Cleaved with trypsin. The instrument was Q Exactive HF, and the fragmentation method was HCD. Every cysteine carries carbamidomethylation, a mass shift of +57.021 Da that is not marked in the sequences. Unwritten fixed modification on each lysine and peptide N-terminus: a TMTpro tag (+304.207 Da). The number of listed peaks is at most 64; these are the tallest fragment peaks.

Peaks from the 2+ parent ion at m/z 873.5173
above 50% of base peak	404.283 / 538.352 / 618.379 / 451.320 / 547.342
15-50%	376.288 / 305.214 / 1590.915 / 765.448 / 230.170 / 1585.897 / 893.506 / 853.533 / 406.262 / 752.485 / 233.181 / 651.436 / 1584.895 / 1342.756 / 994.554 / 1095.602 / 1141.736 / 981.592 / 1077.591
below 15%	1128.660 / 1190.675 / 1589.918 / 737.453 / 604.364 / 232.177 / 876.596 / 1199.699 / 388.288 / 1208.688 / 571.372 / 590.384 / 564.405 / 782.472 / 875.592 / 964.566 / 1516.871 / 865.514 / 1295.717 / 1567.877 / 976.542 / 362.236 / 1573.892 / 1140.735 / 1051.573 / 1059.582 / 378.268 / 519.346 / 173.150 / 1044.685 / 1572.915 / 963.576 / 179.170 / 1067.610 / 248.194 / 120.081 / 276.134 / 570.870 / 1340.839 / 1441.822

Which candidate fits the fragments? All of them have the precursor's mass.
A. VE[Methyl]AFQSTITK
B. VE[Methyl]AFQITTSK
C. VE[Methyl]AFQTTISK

It's C: VE[Methyl]AFQTTISK. b and y ions that find a matching peak: 12 for A, 14 for B and 18 for C.

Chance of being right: 0.90
Explained peaks: imm. F = 120.081; FQ internal = 276.134; whole tag = 305.214; a1 = 376.288; b1 = 404.283; y1 = 451.320; a2 = 519.346; y2 = 538.352; b2 = 547.342; a3 = 590.384; b3 = 618.379; y3 = 651.436; a4 = 737.453; y4 = 752.485; b4 = 765.448; y5 = 853.533; a5 = 865.514; b5 = 893.506; y6-H2O = 963.576; y6-NH3 = 964.566; b6-H2O = 976.542; y6 = 981.592; b6 = 994.554; a7 = 1067.610; b7-H2O = 1077.591; b7 = 1095.602; y7 = 1128.660; b8-H2O = 1190.675; y8 = 1199.699; b8 = 1208.688; b9 = 1295.717; y9 = 1342.756